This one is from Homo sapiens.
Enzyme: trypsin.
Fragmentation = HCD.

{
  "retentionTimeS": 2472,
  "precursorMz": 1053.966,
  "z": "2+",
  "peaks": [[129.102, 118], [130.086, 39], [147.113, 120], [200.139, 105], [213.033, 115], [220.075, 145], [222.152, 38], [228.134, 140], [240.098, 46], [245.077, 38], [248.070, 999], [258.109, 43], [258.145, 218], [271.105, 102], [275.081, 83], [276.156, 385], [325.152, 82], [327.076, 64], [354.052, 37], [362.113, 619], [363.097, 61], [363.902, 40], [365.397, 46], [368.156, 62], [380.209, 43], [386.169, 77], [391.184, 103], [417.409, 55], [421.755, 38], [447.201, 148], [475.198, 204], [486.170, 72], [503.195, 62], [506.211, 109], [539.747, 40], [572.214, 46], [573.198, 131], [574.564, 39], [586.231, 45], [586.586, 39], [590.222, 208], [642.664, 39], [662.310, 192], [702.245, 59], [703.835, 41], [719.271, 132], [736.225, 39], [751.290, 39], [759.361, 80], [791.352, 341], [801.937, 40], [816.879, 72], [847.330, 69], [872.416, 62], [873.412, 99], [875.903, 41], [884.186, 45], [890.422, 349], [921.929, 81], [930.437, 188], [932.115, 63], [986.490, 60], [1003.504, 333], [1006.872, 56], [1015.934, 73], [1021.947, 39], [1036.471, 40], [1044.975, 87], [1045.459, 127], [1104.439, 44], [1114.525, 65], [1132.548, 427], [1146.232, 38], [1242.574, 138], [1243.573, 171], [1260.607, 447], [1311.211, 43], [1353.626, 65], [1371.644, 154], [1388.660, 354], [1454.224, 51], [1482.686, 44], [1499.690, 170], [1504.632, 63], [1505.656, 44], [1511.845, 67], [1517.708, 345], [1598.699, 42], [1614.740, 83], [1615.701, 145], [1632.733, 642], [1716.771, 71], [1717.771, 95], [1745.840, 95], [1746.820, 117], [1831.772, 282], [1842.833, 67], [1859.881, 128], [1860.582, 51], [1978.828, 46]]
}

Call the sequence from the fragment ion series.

Precursor record: m/z 1053.966 | charge 2+ | neutral mass 2105.917 Da.

The y series is read from the C-terminus and starts from water plus a proton (19.018):
y1 147.113: +128.095 = K
y2 276.156: +129.043 = E
y3 391.184: +115.028 = D
y4 506.211: +115.027 = D
y5 662.310: +156.099 = R
y6 791.352: +129.042 = E
y7 890.422: +99.070 = V
y8 1003.504: +113.082 = L/I
y9 1132.548: +129.044 = E
y10 1260.607: +128.059 = Q
y11 1388.660: +128.053 = Q
y12 1517.708: +129.048 = E
y13 1632.733: +115.025 = D
Last y ion to MH+: 474.19 = a gap, left open

Stepping through the b ions from the N-terminus, beginning from a proton (1.007):
b2 248.070: +247.063 = a mass that would fit C(+57.02) + S
b3 362.113: +114.043 = N
b4 475.198: +113.085 = L/I
b5 590.222: +115.024 = D
b6 719.271: +129.049 = E
b7 847.330: +128.059 = Q
b9 1104.439: +257.109 = a mass that would fit A + W, or E + Q
b(n) 1716.771: +612.332 = a gap, left open
MH+ less water exceeds the last b ion by 372.14, corresponding to a gap consistent with W + W

Together the steps give [247.063 Da]NLDEQQELVERDDEK, with each open stretch written as its mass. L stands for leucine or isoleucine, which have the same mass.

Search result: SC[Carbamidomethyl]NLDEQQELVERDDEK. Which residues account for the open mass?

SC[Carbamidomethyl] accounts for the 247.063 gap (calc. 247.063).
Whole peptide: calculated 2105.917 Da, measured 2105.917.

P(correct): 99%
Peak annotations:
- b2, 248.07
- y13, 1632.73
- b3, 362.11
- y10, 1260.61
- y9, 1132.55
- y2, 276.16
- y11, 1388.66
- y7, 890.42
- y12, 1517.71
- y6, 791.35
- y8, 1003.50
- b15, 1831.77
- y2-H2O, 258.15
- b5, 590.22
- b4, 475.20
- y5, 662.31
- y15++, 930.44
- y10-NH3, 1243.57
- y12-H2O, 1499.69
- y11-NH3, 1371.64
- a4, 447.20
- a2, 220.08
- y13-NH3, 1615.70
- int(NL), 228.13
- b6, 719.27
- b5-NH3, 573.20
- y15, 1859.88
- prec-NH3++, 1045.46
- y1, 147.11
- y1-H2O, 129.10
- y4, 506.21
- int(NL-CO), 200.14
- y3, 391.18
- y14++, 873.41
- y14, 1745.84
- b14 M+1, 1717.77
- prec-H2O++, 1044.98
- int(C[Carbamidomethyl]N), 275.08
- y13-H2O, 1614.74
- y15-NH3++, 921.93
- y12++, 759.36
- int(EQQ), 386.17
- y13++, 816.88
- b14, 1716.77
- b7, 847.33
- y15-NH3, 1842.83
- y9-H2O, 1114.53
- int(C[Carbamidomethyl]NLD), 503.20
- int(EQQ-H2O), 368.16
- y7-H2O, 872.42
- y8-NH3, 986.49
- b6-NH3, 702.25
- int(EQ-H2O), 240.10
- b5-H2O, 572.21
- b9, 1104.44
- int(EQ), 258.11
- y1-NH3, 130.09
- int(DE), 245.08